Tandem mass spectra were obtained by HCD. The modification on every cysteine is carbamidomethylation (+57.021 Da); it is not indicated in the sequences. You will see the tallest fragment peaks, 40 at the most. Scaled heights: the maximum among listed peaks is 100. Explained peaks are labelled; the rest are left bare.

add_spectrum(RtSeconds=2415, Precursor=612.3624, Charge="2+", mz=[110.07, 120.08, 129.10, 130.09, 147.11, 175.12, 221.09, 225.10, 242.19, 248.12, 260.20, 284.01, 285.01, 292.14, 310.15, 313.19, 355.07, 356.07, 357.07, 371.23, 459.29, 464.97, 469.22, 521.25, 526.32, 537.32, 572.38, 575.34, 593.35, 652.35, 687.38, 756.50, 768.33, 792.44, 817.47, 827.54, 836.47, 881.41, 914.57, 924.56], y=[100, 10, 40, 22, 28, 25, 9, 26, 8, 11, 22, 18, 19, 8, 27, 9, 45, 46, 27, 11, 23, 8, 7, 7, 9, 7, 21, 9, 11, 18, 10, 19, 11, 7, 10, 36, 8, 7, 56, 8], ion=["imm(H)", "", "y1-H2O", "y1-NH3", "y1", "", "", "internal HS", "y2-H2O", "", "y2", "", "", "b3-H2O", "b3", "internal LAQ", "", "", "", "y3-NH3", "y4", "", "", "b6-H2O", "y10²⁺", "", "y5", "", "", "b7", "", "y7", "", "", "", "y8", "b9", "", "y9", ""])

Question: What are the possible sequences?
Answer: TAHSAALLAQLK
How sure: 0.99
Other candidates: nothing close

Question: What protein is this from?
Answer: Kelch repeat and BTB domain-containing protein 6 (KBTBD6, Q86V97), residues 43 to 54 (not unique: other genes encoding it, 1).

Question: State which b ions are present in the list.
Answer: b3, b7 and b9.

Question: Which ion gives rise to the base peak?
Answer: Peak m/z 110.07 -> imm(H): the immonium ion of histidine.

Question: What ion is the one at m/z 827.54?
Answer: The m/z 827.54 peak is y8, meaning the last 8 residues (AALLAQLK), charge 1+.